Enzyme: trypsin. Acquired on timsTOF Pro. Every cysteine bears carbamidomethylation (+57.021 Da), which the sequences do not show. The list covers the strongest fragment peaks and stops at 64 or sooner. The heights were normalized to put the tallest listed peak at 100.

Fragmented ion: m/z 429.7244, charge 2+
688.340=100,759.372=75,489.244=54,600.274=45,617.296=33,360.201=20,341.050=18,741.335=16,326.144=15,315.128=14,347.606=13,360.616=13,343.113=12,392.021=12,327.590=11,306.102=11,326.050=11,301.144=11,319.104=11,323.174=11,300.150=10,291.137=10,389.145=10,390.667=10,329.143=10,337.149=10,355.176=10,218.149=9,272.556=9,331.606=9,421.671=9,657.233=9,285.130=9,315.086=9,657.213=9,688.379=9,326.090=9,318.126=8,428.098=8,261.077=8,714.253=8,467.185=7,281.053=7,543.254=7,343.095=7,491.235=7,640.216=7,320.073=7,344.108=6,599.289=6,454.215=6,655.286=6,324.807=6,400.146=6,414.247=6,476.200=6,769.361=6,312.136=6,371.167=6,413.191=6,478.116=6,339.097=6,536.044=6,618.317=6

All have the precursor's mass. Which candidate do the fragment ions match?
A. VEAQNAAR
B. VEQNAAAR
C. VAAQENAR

C = VAAQENAR. b and y ions matched in the spectrum: 2 for A, 1 for B and 4 for C.

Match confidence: 99%
Identified fragments:
300.150 → y5-18^2
360.201 → y3
489.244 → y4
599.289 → y5-18
600.274 → y5-17
688.340 → y6
759.372 → y7